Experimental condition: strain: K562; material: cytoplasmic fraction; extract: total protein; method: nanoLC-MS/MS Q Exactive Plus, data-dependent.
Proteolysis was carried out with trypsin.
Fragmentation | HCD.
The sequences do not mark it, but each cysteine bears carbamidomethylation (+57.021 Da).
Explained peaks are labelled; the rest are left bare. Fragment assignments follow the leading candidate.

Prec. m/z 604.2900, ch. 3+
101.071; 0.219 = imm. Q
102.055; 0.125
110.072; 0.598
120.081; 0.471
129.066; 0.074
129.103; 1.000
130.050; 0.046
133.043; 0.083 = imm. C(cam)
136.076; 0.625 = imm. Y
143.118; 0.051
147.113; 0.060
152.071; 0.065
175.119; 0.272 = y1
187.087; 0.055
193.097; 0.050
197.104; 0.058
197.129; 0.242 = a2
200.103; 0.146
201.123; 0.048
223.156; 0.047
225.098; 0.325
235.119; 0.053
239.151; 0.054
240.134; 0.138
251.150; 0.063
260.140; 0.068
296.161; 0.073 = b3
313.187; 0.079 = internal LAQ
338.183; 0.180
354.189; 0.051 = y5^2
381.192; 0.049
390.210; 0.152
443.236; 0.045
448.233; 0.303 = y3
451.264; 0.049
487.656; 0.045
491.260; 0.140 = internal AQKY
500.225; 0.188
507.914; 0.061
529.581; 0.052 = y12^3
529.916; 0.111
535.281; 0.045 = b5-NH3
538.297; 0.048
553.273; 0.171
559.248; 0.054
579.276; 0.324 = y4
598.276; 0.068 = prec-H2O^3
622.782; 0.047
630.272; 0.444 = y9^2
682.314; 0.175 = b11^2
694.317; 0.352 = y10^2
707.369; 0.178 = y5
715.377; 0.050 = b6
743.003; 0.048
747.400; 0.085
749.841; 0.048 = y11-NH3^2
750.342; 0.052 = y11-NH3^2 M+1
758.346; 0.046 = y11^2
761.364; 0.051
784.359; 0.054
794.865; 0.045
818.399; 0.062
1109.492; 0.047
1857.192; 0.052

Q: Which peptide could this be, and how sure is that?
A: [Gln->pyro-Glu]-QLAQKYNCDKMICR (0.90)